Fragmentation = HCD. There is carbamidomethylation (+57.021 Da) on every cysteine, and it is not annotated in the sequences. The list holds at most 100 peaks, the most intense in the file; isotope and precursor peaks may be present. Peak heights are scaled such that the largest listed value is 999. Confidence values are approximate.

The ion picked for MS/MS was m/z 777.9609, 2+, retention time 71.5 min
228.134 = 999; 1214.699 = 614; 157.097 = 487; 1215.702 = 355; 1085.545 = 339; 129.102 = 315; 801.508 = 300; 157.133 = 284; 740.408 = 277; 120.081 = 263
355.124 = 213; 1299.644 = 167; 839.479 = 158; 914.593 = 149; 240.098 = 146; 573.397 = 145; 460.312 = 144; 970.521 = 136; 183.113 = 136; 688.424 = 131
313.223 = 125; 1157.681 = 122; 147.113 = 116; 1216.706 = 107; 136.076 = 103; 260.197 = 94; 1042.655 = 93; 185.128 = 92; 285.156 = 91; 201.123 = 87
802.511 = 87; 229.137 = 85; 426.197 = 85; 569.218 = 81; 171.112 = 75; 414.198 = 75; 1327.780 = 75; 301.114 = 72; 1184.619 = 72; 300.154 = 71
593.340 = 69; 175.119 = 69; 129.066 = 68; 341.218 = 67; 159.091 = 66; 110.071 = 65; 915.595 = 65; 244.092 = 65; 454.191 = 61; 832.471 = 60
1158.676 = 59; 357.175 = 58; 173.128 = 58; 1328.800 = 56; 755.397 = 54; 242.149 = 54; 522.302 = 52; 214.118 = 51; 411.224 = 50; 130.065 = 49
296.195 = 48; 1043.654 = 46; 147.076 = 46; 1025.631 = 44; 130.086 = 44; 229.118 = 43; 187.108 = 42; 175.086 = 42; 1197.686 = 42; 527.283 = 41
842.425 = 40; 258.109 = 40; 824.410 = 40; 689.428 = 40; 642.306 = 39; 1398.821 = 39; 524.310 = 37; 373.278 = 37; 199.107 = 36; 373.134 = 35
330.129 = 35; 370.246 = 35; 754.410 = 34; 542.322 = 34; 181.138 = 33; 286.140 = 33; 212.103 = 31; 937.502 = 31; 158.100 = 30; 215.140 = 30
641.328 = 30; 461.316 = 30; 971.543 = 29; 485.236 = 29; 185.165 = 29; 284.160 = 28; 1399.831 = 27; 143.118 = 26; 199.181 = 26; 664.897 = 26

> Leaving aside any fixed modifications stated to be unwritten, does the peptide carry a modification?
Negative.

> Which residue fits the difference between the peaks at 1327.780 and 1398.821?
Gap: 71.041 | Match: alanine (A) | Residue mass: 71.037

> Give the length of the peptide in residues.
Its length is 15 residues.

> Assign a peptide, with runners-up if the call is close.
GVAIGDQILDLSIIK
Estimated confidence: confident

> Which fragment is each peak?
129.10 a2; 130.09 y1-17; 143.12 VA-28 internal; 147.11 y1; 157.10 b2; 157.13 AI-28 internal; 158.10 b2 isotope; 171.11 VA internal; 173.13 LS-28 internal; 183.11 LS-18 internal; 185.13 AI internal; 201.12 LS internal; 228.13 b3; 229.12 LD internal; 229.14 b3 isotope; 242.15 QI internal; 244.09 DQ internal; 260.20 y2; 286.14 IGD internal; 301.11 GDQ internal; 313.22 a4; 341.22 b4; 357.18 DQI internal; 373.28 y3; 414.20 IGDQ internal; 460.31 y4; 461.32 y4 isotope; 573.40 y5; 641.33 b7; 688.42 y6; 689.43 y6 isotope; 754.41 b8; 801.51 y7; 802.51 y7 isotope; 914.59 y8; 915.60 y8 isotope; 1025.63 y9-17; 1042.66 y9; 1043.65 y9 isotope; 1157.68 y10; 1158.68 y10 isotope; 1214.70 y11; 1215.70 y11 isotope; 1216.71 y11 2nd isotope; 1327.78 y12; 1398.82 y13; 1399.83 y13 isotope

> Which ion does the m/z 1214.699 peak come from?
m/z 1214.699 is assigned as y11, that is, the last 11 residues (GDQILDLSIIK), charge 1+.

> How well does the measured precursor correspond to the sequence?
From the calculated m/z, 777.9587, an error of +2.8 ppm follows.